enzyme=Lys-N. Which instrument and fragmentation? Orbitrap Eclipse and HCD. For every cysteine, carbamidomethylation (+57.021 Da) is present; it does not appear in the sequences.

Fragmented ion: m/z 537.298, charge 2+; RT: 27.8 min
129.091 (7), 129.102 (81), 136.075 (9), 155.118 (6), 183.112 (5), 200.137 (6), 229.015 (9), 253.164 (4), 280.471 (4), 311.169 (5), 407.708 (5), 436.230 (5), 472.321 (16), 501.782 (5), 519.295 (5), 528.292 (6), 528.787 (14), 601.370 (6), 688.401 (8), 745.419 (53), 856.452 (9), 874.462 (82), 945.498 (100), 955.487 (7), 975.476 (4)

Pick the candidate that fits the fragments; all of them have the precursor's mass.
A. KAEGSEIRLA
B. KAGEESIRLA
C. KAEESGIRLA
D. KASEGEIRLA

Answer: A, KAEGSEIRLA. Matching the b and y ions to the spectrum gives 8 for A, 6 for B, 6 for C and 6 for D.

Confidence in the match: almost certain
Fragment ions: {"945.498": "y9+", "874.462": "y8+", "745.419": "y7+", "472.321": "y4+", "528.787": "precursor-NH3++", "856.452": "y8-H2O+", "688.401": "y6+", "200.137": "b2+", "601.370": "y5+", "528.292": "precursor-H2O++", "311.169": "b3-H2O+", "436.230": "b8++", "183.112": "b2-NH3+"}